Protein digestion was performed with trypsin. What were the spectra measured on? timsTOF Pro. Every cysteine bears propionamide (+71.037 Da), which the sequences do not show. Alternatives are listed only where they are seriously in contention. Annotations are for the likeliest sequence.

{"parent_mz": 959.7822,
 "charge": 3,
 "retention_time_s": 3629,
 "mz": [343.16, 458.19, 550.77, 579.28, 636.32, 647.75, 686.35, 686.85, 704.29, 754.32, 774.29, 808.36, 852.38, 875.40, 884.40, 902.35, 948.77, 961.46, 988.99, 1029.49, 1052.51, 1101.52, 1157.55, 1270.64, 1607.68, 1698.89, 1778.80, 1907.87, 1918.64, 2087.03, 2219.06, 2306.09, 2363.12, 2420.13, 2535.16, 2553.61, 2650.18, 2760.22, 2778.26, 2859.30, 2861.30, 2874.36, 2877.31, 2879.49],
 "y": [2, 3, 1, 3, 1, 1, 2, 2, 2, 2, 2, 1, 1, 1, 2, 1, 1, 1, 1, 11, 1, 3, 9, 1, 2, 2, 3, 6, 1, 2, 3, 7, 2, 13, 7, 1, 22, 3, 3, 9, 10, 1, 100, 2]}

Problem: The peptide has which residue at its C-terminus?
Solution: The residue is lysine (K).

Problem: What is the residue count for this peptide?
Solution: The peptide has 27 residues.

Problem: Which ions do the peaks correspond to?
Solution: y9 at 1029.49; y10^2+ at 550.77; y11 at 1157.55; y11^2+ at 579.28; y12 at 1270.64; y13^2+ at 686.35; y16 at 1698.89; y19^2+ at 1052.51; y20 at 2219.06; y21 at 2306.09; y22 at 2363.12; y23 at 2420.13; y24 at 2535.16; y25 at 2650.18; y26 at 2778.26; b3 at 343.16; b4 at 458.19; b8 at 774.29; b9 at 902.35; b15 at 1607.68; y19-NH3 at 2087.03; y20-NH3^2+ at 1101.52; y26-H2O at 2760.22; p at 2877.31; y13^2+ isotope at 686.85

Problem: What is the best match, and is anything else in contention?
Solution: VQDDGGSDQNYDIVTIGAPAAHCQGFK
Confidence in the match: 99%

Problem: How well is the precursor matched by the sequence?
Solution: The error is +7.4 ppm relative to the theoretical m/z of 959.7751.